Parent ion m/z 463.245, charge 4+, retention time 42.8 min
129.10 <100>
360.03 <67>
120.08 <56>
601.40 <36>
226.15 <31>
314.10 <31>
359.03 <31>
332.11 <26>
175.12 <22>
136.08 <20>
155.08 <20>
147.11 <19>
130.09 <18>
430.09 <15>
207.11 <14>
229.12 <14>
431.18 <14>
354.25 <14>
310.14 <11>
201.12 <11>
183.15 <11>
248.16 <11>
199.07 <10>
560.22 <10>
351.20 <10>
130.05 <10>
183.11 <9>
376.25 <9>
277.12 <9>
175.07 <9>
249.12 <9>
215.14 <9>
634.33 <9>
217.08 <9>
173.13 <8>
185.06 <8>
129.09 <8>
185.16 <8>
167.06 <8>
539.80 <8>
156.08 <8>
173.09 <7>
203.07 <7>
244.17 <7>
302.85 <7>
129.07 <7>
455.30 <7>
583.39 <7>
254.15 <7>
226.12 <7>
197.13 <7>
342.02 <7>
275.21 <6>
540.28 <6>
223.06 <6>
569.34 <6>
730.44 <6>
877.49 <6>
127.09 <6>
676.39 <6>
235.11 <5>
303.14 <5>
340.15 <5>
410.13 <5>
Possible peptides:
1) DSEVEIVGGSFEPKKTK | firm
Mods: none | Chemical formula: C81H132N20O29 | Theoretical neutral mass: 1848.9469 Da | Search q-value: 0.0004 | Measured neutral mass: 1848.951 Da | Order not fixed by the main ion series: D1-S2, I6-V7, G8-F11, P13-K14
Annotated peaks: 120.08 imm(F); 129.10 y1-H2O; 130.09 y1-NH3; 147.11 y1; 175.07 a2; 185.06 b2-H2O; 203.07 b2; 244.17 y4-NH3^2+; 248.16 y2; 314.10 b3-H2O; 332.11 b3; 354.25 internal PKK; 376.25 y3; 431.18 b4; 455.30 internal PKKT; 539.80 y10^2+; 560.22 b5; 583.39 y5-H2O; 601.40 y5; 730.44 y6

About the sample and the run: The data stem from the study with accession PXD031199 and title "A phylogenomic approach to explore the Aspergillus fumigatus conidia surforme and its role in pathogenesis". Trypsin shaving of the conidial surface of four Aspergillus species (A. fumigatus, A. fischeri, A. oerlinghausenensis, A. lentulus) in resting and swollen (4 h germinated) conidia. The aim is to find surface proteins unique to A. fumigatus. Three biological replicates per species. Cleavage enzyme: trypsin. Tandem mass spectra were obtained on Q Exactive HF.